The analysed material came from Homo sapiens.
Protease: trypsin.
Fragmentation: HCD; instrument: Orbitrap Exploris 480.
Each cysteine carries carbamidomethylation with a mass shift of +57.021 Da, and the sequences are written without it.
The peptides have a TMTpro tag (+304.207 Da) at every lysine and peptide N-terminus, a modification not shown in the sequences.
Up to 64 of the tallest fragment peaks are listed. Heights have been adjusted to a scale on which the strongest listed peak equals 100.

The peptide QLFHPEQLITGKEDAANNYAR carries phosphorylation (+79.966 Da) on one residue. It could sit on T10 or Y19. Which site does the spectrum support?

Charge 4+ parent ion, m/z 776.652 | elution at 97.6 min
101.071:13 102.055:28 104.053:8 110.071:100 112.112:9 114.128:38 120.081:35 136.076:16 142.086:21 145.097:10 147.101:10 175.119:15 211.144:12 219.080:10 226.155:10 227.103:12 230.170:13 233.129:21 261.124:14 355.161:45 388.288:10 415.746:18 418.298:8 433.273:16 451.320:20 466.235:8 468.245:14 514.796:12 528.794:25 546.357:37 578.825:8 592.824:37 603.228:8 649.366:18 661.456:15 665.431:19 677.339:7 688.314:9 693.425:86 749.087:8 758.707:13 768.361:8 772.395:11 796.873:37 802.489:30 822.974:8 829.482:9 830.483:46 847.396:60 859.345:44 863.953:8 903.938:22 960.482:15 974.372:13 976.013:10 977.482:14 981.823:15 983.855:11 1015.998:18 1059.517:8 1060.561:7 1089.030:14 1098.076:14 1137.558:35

The site is Y19: QLFHPEQLITGKEDAANNY(+79.97)AR. Putting the modification on Y19 matches y11++ at 796.873, y7 at 859.345 and y8 at 974.372; putting it on T10 does not.

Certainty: 99%
Interpreted peaks: y1 +R at 175.119, y4 +NY(+79.97)A at 603.228, y7 +AAN at 859.345, y8 +D at 974.372, y10++ +KE at 768.361, y11++ +G at 796.873, y12++ +T at 847.396, y13++ +I at 903.938, y14++ +L at 960.482, y16++ +EQ at 1089.030, y17++ +P at 1137.558, y17+++ at 758.707, b1 +Q at 433.273, b2 +L at 546.357, b3 +F at 693.425, b4 +H at 830.483, b4++ at 415.746, b6++ +PE at 528.794, b7++ +Q at 592.824, b8++ +L at 649.366, b14+++ at 749.087, y15-NH3++ at 1015.998, a3 at 665.431, a4 at 802.489, p-NH3++++ at 772.395, int PE at 227.103, int PEQ at 355.161, int PEQL at 468.245, immonium Q at 101.071, immonium E at 102.055, immonium H at 110.071, immonium F at 120.081, immonium Y at 136.076